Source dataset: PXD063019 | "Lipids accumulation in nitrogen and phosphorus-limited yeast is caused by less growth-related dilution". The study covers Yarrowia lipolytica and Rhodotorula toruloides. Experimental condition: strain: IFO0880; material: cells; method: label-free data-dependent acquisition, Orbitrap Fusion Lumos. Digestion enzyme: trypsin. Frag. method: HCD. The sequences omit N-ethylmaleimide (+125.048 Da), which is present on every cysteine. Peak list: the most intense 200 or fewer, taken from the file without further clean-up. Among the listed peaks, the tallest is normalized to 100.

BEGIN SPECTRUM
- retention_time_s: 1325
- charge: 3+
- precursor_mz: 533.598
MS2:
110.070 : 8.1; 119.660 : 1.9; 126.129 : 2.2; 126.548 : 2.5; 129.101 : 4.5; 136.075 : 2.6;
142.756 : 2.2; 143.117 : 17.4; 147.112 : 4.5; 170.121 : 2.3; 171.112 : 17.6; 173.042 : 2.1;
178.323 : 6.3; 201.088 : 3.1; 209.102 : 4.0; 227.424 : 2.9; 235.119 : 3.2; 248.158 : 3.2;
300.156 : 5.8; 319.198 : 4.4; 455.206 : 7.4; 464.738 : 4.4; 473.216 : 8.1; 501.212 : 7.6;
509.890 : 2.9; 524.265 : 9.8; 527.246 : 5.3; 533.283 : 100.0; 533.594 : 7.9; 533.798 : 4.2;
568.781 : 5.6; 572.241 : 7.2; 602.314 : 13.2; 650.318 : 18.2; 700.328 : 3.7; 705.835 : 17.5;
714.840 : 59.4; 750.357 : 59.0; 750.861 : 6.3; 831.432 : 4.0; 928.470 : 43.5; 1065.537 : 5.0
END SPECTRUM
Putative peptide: VAEYAHPTQPGEATK
Assignment confidence: very high
Also possible: none
PTMs: none | Molecular formula: C70H107N19O24 | Theoretical neutral mass: 1597.7736 Da | Matched intensity: 66% | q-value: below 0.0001
Explained peaks:
mz,ion
147.112,y1+
248.158,y2+
319.198,y3+
602.314,y6+
831.432,y8+
928.470,y9+
464.738,y9++
1065.537,y10+
568.781,y11++
650.318,y12++
714.840,y13++
750.357,y14++
171.112,b2+
300.156,b3+
129.101,y1-H2O+
524.265,y10-H2O++
705.835,y13-H2O++
143.117,a2+
533.594,prec+++
201.088,internal AE
209.102,internal AH
235.119,internal HP
110.070,Imm-H
136.075,Imm-Y
750.861,y14++ iso1